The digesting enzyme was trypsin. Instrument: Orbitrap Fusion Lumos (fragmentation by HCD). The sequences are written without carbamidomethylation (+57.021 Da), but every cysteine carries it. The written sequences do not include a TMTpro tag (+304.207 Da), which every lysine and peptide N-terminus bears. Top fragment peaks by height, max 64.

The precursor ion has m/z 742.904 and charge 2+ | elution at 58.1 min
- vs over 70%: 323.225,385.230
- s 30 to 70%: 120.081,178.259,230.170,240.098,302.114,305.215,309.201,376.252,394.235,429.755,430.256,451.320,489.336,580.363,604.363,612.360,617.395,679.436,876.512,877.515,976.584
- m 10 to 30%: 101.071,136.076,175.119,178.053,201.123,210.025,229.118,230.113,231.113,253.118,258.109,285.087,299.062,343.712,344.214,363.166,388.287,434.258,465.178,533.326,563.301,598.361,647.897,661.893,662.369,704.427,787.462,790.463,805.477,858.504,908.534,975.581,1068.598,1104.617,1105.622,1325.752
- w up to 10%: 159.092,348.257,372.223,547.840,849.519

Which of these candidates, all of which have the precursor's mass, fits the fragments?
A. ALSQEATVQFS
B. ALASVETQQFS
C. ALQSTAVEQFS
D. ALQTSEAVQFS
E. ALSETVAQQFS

C, that is, ALQSTAVEQFS. Matched b and y ions per candidate: 5 for A, 4 for B, 9 for C, 6 for D and 4 for E.

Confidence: firm, 99%
Peak labels: 101.07 is immonium Q | 120.08 is immonium F | 253.12 is y2 | 305.22 is intact tag | 348.26 is a1 | 363.17 is y3-H2O | 376.25 is b1 | 489.34 is b2 | 617.40 is b3 | 704.43 is b4 | 787.46 is b5-H2O | 805.48 is b5 | 858.50 is b6-H2O | 876.51 is b6 | 877.52 is b6 iso1 | 975.58 is b7 | 1104.62 is b8